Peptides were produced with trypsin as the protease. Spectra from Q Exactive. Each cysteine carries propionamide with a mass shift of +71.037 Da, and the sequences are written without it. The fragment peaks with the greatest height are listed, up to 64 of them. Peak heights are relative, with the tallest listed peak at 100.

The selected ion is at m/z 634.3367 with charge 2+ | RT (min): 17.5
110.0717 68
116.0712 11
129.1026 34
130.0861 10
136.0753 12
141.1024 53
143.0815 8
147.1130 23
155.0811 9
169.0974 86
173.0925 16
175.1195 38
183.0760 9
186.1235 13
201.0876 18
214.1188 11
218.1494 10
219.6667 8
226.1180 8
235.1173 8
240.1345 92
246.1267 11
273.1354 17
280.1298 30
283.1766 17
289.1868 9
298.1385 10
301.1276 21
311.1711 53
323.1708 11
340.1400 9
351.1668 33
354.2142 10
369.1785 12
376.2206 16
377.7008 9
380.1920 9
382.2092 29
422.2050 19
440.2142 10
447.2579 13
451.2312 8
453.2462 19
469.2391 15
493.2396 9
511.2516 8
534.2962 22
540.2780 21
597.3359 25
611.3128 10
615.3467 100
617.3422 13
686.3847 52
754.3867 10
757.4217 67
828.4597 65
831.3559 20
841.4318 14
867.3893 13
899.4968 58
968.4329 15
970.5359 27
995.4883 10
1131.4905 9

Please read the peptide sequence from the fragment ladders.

The precursor at m/z 634.3367 with charge 2+ has a neutral mass of 1266.659 Da.

Here is the y series, read from the C-terminus and starting from water plus a proton (19.018):
y1 147.1130: +128.0952 = K
y2 218.1494: +71.0364 = A
y3 289.1868: +71.0374 = A
y4 376.2206: +87.0338 = S
y5 447.2579: +71.0373 = A
y7 615.3467: +168.0888 = a mass that would fit A + P
y8 686.3847: +71.0380 = A
y9 757.4217: +71.0370 = A
y10 828.4597: +71.0380 = A
y11 899.4968: +71.0371 = A
y12 970.5359: +71.0391 = A
From the end of the y ladder to the whole peptide (MH+): 297.13 = an open gap

From the N-terminus, the b series, with one proton (1.007) as its origin:
b2 201.0876: +200.0803 = a mass that would fit A + E
b3 298.1385: +97.0509 = P
b4 369.1785: +71.0400 = A
b5 440.2142: +71.0357 = A
b6 511.2516: +71.0374 = A

Partial sequence: [200.0803 Da]PAAAAA[168.0888 Da]ASAAK.

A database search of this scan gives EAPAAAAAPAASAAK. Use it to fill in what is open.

- EA: calculated 200.080, observed 200.0803
- PA: calculated 168.090, observed 168.0888
Whole peptide: calculated 1266.657 Da, measured 1266.659.

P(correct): 99%
Assigned peaks: 129.1026 y1-H2O+, 130.0861 y1-NH3+, 141.1024 int(AP-CO), 143.0815 int(AA), 147.1130 y1+, 169.0974 int(AP), 173.0925 a2+, 183.0760 b2-H2O+, 201.0876 b2+, 214.1188 int(AAA), 218.1494 y2+, 240.1345 int(APA), 280.1298 b3-H2O+, 289.1868 y3+, 298.1385 b3+, 311.1711 int(APAA), 351.1668 b4-H2O+, 369.1785 b4+, 376.2206 y4+, 382.2092 int(PAAAA), 422.2050 b5-H2O+, 440.2142 b5+, 447.2579 y5+, 453.2462 int(PAAAAA), 469.2391 int(PAASAA), 493.2396 b6-H2O+, 511.2516 b6+, 534.2962 y13++, 597.3359 y7-H2O+, 615.3467 y7+, 686.3847 y8+, 757.4217 y9+, 828.4597 y10+, 899.4968 y11+, 970.5359 y12+